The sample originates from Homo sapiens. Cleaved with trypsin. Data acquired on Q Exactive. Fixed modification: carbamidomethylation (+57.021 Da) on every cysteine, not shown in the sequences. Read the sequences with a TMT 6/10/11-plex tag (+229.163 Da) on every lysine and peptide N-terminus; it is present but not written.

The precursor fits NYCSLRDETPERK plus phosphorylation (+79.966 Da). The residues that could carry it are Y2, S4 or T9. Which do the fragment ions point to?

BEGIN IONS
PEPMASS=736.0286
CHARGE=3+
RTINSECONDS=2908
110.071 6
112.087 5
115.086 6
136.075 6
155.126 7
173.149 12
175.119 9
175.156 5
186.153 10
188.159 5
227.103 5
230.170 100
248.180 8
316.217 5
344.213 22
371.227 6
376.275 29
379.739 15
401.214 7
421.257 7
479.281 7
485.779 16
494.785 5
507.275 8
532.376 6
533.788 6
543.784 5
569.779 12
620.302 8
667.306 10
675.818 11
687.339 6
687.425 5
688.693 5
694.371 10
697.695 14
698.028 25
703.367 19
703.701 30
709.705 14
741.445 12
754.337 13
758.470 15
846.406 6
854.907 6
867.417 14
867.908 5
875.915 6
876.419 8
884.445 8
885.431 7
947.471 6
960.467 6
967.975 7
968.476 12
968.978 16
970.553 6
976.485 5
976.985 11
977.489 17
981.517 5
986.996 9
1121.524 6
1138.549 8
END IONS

Placement on T9 fits b7 2+ at 569.779, b4 at 754.337 and b5 at 867.417; placement on S4 does not. With the modification on T9 there is a fit to b7 2+ at 569.779, b4 at 754.337 and b5 at 867.417; with it on Y2 there is not. site: T9 | peptide: NYCSLRDET[Phospho]PERK.

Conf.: confident
Peak labels: {"Imm-R-NH3": 112.087, "Imm-Y": 136.075, "whole tag": 230.170, "a1": 316.217, "b1": 344.213, "y4-NH3 2+": 371.227, "y1": 376.275, "y4 2+": 379.739, "y5-H3PO4 2+": 421.257, "a2": 479.281, "y6-H3PO4 2+": 485.779, "b2": 507.275, "y2": 532.376, "b7 2+": 569.779, "b3": 667.306, "b9-H3PO4 2+": 675.818, "parent-H3PO4 3+": 703.367, "parent-H3PO4 3+ isotope": 703.701, "y4-NH3": 741.445, "b4": 754.337, "y4": 758.470, "b5": 867.417, "y6-H3PO4": 970.553, "b7-NH3": 1121.524, "b7": 1138.549}